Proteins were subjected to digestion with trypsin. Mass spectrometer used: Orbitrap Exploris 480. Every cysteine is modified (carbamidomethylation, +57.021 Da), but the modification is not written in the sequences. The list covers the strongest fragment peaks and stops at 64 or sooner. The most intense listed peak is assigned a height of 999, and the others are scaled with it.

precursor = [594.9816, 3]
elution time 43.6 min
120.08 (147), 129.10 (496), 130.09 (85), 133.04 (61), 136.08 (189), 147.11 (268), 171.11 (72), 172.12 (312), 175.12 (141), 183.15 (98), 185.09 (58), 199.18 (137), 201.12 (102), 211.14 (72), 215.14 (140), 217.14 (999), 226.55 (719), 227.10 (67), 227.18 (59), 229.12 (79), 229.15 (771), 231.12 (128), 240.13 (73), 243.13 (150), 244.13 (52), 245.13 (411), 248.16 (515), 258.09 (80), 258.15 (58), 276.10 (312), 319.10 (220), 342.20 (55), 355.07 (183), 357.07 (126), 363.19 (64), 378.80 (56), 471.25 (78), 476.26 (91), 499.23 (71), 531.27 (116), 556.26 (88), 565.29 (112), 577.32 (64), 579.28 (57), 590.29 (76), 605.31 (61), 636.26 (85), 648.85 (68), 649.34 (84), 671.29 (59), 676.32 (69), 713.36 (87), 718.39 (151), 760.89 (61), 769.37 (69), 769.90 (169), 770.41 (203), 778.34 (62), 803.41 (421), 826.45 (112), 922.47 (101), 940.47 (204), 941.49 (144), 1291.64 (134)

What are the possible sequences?
1) MLLEVEKHPETLDTK (confident)

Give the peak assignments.
129.10 → y1-H2O
130.09 → y1-NH3
147.11 → y1
217.14 → a2
245.13 → b2
248.16 → y2
342.20 → internal LEV
363.19 → y3
471.25 → internal LEVE
556.26 → internal PETLD
577.32 → y5
648.85 → y11(2+)
713.36 → y12(2+)
760.89 → y13-H2O(2+)
769.90 → y13(2+)
770.41 → y13(2+) isotope
803.41 → y7
826.45 → y14(2+)
922.47 → y8-H2O
940.47 → y8